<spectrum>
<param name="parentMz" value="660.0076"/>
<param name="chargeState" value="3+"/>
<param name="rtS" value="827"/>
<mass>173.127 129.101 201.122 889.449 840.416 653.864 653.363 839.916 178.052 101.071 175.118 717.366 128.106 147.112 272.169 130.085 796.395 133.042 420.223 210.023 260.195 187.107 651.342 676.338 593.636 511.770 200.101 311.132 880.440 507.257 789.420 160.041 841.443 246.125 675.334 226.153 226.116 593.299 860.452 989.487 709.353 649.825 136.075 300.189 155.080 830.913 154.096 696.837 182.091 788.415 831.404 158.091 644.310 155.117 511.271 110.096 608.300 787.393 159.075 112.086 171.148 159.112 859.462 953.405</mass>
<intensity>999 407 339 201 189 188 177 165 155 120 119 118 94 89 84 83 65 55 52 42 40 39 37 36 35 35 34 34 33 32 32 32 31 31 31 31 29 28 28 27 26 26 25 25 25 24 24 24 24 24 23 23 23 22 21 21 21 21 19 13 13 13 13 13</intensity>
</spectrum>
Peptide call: TVVSGTPKRVNAC(+57.02)TSC(+57.02)IK
Certainty: near certain, 99%
PTMs: carbamidomethylation on C13 and carbamidomethylation on C16 | Elemental formula: C81H144N26O27S2 | Error: -6.4 ppm | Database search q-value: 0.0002 | Taxon: Streptomyces coelicolor | Neutral mass: 1977.001 Da | Order taken from the database: T1-V2, G5-T6, P7-V10, N11-C13
Peak identities: {"112.086": "immonium R-17", "129.101": "y1-18", "130.085": "y1-17", "133.042": "immonium C(cam)", "147.112": "y1", "159.075": "GT internal", "159.112": "VS-28 internal", "173.127": "a2", "187.107": "VS internal", "201.122": "b2", "226.153": "PK internal", "260.195": "y2", "300.189": "b3", "420.223": "y3", "507.257": "y4", "593.299": "y16(3+)", "593.636": "y16(3+) M+1", "608.300": "y5", "717.366": "y12(2+)", "787.393": "y14-18(2+)", "796.395": "y14(2+)", "830.913": "y15-18(2+)", "831.404": "y15-17(2+)", "839.916": "y15(2+)", "840.416": "y15(2+) M+1", "880.440": "y16-18(2+)", "889.449": "y16(2+)", "953.405": "y8"}

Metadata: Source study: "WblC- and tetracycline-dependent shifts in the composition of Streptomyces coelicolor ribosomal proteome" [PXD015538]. Material from Streptomyces coelicolor A3(2) was analysed. The proteins were cleaved with trypsin. Tandem mass spectra were obtained on Q Exactive by means of HCD fragmentation.